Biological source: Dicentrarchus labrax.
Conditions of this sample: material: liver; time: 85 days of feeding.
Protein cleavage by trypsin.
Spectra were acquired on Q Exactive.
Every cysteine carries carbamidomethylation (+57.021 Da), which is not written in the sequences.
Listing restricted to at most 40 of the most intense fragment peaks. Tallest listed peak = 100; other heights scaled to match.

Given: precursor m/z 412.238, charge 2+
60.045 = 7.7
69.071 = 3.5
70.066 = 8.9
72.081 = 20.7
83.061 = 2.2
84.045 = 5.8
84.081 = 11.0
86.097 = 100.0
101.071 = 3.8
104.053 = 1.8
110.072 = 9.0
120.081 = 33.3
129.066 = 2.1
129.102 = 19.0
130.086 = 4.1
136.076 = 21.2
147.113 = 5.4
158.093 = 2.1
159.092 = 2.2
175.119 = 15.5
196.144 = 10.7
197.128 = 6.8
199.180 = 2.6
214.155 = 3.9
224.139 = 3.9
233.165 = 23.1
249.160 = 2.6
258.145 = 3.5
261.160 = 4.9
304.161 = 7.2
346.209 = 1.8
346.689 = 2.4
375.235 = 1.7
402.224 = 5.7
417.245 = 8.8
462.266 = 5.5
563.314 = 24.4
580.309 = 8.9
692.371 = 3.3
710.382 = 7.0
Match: IFTSSIR
P(correct): 99%
Other possibilities: -
PTMs: none; Theoretical neutral mass: 822.4600 Da; Bonds covered: 5 of 6; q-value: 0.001; Protein: Protein disulfide-isomerase (pdia2, A0A8C4IP19); Protein positions: 300-306; Organism: Dicentrarchus labrax; Precursor neutral mass: 822.461 Da
Peak labels:
60.045 = 7.7 "imm(S)"
69.071 = 3.5 "n/a"
70.066 = 8.9 "n/a"
72.081 = 20.7 "n/a"
83.061 = 2.2 "n/a"
84.045 = 5.8 "n/a"
84.081 = 11.0 "n/a"
86.097 = 100.0 "imm(L/I)"
101.071 = 3.8 "n/a"
104.053 = 1.8 "n/a"
110.072 = 9.0 "n/a"
120.081 = 33.3 "imm(F)"
129.066 = 2.1 "n/a"
129.102 = 19.0 "n/a"
130.086 = 4.1 "n/a"
136.076 = 21.2 "n/a"
147.113 = 5.4 "n/a"
158.093 = 2.1 "y1-NH3"
159.092 = 2.2 "n/a"
175.119 = 15.5 "y1"
196.144 = 10.7 "n/a"
197.128 = 6.8 "n/a"
199.180 = 2.6 "n/a"
214.155 = 3.9 "n/a"
224.139 = 3.9 "n/a"
233.165 = 23.1 "a2"
249.160 = 2.6 "n/a"
258.145 = 3.5 "n/a"
261.160 = 4.9 "b2"
304.161 = 7.2 "n/a"
346.209 = 1.8 "n/a"
346.689 = 2.4 "y6-H2O²⁺"
375.235 = 1.7 "y3"
402.224 = 5.7 "n/a"
417.245 = 8.8 "n/a"
462.266 = 5.5 "y4"
563.314 = 24.4 "y5"
580.309 = 8.9 "n/a"
692.371 = 3.3 "y6-H2O"
710.382 = 7.0 "y6"